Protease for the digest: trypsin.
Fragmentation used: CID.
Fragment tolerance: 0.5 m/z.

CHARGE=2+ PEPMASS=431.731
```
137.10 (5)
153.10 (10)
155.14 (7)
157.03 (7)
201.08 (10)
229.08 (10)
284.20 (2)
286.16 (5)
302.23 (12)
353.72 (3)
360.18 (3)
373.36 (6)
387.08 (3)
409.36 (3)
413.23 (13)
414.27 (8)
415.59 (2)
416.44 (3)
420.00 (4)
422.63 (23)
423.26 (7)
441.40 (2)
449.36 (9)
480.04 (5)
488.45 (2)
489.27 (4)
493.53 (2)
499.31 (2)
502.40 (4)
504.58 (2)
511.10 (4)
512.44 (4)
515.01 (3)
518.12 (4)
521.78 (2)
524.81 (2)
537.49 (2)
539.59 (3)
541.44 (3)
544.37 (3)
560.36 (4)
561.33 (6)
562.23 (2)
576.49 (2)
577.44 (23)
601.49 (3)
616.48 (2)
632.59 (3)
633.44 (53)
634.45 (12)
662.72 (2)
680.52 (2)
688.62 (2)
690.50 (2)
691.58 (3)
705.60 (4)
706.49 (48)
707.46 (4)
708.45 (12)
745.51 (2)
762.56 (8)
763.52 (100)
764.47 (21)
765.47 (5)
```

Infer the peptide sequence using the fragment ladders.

The 2+ precursor ion, m/z 431.731, has neutral mass 861.447 Da.

Stepping through the y ions from the C-terminus, beginning from water plus a proton (19.018):
y 155.14: +136.12 = an open gap
y 302.23: +147.09 = F
y 449.36: +147.13 = F
y 577.44: +128.08 = K/Q
y 706.49: +129.05 = E
y 763.52: +57.03 = G
Last y ion to MH+: 98.93 = V

From the N-terminus, the b series, with one proton (1.007) as its origin:
b 286.16: +285.15 = maybe E + R, or V + W; order not shown
b 414.27: +128.11 = K/Q
b 561.33: +147.06 = F
b 708.45: +147.12 = F
The gap from the last b ion to the whole peptide (MH+, less water) is 135.99, which corresponds to an open gap

Combined: VGE(K/Q)FF<136.12>. These steps give only the mass of each gap.

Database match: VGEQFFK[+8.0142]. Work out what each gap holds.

136.12 = K[+8.0142] (calculated 136.109)
Calculated mass 861.448 Da; observed 861.447 Da.

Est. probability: 0.99
Peak identities: y1 = 155.14, y2 = 302.23, y3 = 449.36, y4 = 577.44, y5 = 706.49, y6 = 763.52, b3 = 286.16, b4 = 414.27, b5 = 561.33, b6 = 708.45, y2-H2O = 284.20, y4-NH3 = 560.36, y6-H2O = 745.51, b5-NH3 = 544.37, precursor-H2O++ = 422.63, b5 iso1 = 562.23, y5 iso1 = 707.46, y6 iso1 = 764.47